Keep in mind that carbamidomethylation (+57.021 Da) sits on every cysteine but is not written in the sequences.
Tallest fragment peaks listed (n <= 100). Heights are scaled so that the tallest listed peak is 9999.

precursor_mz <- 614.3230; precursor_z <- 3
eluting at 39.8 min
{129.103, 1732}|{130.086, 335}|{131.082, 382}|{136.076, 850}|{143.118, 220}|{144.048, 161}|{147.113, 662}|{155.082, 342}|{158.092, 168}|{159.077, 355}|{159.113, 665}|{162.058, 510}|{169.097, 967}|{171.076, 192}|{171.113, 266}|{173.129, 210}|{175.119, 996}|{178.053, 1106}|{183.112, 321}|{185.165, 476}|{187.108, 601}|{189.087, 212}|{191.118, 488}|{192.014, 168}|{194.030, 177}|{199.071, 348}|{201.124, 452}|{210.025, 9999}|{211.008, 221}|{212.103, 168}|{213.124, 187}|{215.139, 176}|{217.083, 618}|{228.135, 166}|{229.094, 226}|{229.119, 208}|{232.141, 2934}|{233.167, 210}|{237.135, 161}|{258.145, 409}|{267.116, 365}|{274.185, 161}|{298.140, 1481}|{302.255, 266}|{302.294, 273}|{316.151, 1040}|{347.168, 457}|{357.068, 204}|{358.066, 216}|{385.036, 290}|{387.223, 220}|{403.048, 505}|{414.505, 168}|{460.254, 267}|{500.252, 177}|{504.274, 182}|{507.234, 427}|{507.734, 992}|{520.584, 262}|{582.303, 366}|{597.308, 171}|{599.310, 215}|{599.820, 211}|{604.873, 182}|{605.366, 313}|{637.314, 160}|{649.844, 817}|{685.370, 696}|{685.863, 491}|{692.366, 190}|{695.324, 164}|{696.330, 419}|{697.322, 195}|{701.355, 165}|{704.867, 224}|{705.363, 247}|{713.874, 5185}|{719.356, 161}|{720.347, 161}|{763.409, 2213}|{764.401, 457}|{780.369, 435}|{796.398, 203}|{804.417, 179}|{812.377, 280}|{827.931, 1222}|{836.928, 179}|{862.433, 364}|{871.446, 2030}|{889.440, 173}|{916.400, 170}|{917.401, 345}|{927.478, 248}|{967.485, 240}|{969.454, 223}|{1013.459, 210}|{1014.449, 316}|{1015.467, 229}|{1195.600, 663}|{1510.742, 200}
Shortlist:
1. VSEVGATNRPIQELN(deam)GR | 99%
Modifications: deamidation on N15; Formula: C76H129N25O28; Share of listed intensity explained: 39%; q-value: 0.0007; Source protein: Carbonic anhydrase (Esi_0000_0144, D8LB10); Organism: Ectocarpus siliculosus; Measured neutral mass: 1839.947 Da
Annotated peaks: y1-NH3 (158.09), a2 (159.11), b2-H2O (169.10), y1 (175.12), b2 (187.11), internal-VGA (228.14), y2 (232.14), b3-H2O (298.14), b3 (316.15), y3 (347.17), y4 (460.25), y11++ (649.84), y12++ (685.37), y13-H2O++ (704.87), y13-NH3++ (705.36), y13++ (713.87), y14++ (763.41), y15++ (827.93), y16-H2O++ (862.43), y16++ (871.45)

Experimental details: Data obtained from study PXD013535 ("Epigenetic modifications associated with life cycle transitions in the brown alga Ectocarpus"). Derived from Ectocarpus siliculosus. The sample: strain: Ec32; material: histones from isolated nuclei; extract: acid-extracted histones, SDS-PAGE gel band, protease digest. The peptides result from digestion with trypsin. Fragmentation by HCD; spectra measured on Q Exactive HF-X.